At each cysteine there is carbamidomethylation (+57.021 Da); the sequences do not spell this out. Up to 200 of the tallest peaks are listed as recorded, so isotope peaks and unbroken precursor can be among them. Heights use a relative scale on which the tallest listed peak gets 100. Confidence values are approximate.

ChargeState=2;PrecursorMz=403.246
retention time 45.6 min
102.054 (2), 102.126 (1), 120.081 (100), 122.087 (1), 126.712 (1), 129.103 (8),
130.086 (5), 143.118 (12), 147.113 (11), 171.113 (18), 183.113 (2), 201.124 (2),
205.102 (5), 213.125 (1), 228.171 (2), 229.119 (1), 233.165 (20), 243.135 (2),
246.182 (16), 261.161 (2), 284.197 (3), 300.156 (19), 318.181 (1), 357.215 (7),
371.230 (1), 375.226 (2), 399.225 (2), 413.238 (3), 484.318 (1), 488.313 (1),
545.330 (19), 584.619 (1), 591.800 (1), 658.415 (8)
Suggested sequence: FLGLEVK, secure, 99%
Elemental formula: C39H64N8O10 | Explained intensity: 96% | Backbone bonds with an ion: 6 of 6 | Protein: Flagellar filament outer layer protein FlaA (TPE_2527, S6A958) | Residues: 52-58 | Measured neutral mass: 804.477 Da
Assignments:
imm(F): 120.081
a2: 233.165
y5: 545.330
int. GLE: 300.156
int. LG: 171.113
y2: 246.182
int. LG-CO: 143.118
y1: 147.113
y1-H2O: 129.103
y6: 658.415
y3-H2O: 357.215
y1-NH3: 130.086
int. LGLE: 413.238
int. LGL: 284.197
y3: 375.226
int. GLEV: 399.225
int. LE: 243.135
int. EV-CO: 201.124
b2: 261.161
y2-H2O: 228.171
imm(E): 102.054
y4: 488.313
int. EV: 229.119
b3: 318.181

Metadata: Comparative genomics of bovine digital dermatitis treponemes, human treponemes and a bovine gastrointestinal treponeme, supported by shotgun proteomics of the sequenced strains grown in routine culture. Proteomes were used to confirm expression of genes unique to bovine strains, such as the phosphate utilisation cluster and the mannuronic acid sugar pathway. Conditions of this sample: organism: Treponema pedis; material: cell pellet. Digest: trypsin. Spectra were acquired on Q Exactive.